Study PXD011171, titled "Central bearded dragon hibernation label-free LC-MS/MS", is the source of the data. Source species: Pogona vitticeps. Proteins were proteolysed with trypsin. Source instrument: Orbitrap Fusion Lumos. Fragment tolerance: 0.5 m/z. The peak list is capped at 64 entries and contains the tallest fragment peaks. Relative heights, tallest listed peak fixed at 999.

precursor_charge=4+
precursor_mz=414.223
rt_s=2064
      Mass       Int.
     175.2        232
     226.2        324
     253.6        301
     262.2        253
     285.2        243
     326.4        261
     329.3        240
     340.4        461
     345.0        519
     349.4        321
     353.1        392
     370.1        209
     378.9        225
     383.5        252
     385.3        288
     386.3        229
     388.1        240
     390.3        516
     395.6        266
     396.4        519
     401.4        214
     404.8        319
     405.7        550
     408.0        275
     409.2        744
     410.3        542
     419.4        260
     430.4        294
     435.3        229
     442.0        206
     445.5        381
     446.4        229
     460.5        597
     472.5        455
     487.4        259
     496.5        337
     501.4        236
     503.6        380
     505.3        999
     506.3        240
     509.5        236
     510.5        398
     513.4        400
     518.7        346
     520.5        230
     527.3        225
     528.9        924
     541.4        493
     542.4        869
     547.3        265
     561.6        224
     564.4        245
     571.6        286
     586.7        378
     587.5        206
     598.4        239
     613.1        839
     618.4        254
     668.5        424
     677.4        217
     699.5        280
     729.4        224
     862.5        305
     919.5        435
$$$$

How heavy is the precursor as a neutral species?
M = (m/z − 1.00728) × 4 = 1652.863 Da.

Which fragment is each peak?
175.2 (y1 +R), 262.2 (y2 +S), 390.3 (y3 +K), 505.3 (y4 +D), 618.4 (y5 +I), 383.5 (y6(2+) +F), 862.5 (y7 +P), 919.5 (y8 +G), 460.5 (y8(2+)), 528.9 (y9(2+) +H), 353.1 (y9(3+)), 564.4 (y10(2+) +A), 613.1 (y11(2+) +P), 409.2 (y11(3+)), 677.4 (y12(2+) +E), 430.4 (b4), 527.3 (b5 +P), 598.4 (b6 +A), 445.5 (b9(2+) +HGP), 518.7 (b10(2+) +F), 487.4 (y4-18), 506.3 (y4 iso1)

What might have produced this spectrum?
KATEPAHGPFIDKSR 99%

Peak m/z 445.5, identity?
m/z 445.5 is assigned as b9(2+), that is, the first 9 residues (KATEPAHGP), charge 2+.

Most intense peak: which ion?
It is y4 at m/z 505.3: the last 4 residues (DKSR), charge 1+.